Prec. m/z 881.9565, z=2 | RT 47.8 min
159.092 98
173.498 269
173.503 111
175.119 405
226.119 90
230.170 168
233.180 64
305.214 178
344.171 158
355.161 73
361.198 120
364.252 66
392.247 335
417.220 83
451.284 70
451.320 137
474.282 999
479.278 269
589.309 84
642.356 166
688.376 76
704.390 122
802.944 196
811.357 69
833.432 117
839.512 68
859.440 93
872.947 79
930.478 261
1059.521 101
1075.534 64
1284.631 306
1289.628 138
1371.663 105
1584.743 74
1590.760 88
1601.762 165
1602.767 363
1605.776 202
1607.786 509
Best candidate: (+304.21)-SSPQEAGNVDIWR - 0.99
Modified residues: a TMTpro tag on the N-terminus
Calculated mass: 1761.8971 Da
Mass error: +0.8 ppm
Share of listed intensity explained: 62%
Bond coverage: 10 of 12
From protein: Cdc42 effector protein 2 (Cdc42ep2, Q5PQP4)
Taxon: Rattus norvegicus
Measured neutral mass: 1761.898 Da
Ion assignments: y3 at 474.28, y1 at 175.12, b1 at 392.25, y11 at 1284.63, b2 at 479.28, y8 at 930.48, intact tag at 305.21, y2-NH3 at 344.17, b10 at 1289.63, b4 at 704.39, y2 at 361.20, b5 at 833.43, y12 at 1371.66, y9 at 1059.52, imm(W) at 159.09, y7 at 859.44, internal PQ at 226.12, y4 at 589.31, precursor-H2O^2 at 872.95, y5 at 688.38, internal PQE at 355.16, a2 at 451.28, a1 at 364.25, b8 at 1075.53

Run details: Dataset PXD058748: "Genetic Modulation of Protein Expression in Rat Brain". Source species: Rattus norvegicus. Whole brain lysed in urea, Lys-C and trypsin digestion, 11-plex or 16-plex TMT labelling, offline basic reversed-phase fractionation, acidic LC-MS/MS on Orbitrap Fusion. Proteins were digested with trypsin. Instrument = Orbitrap Fusion; fragmentation = HCD.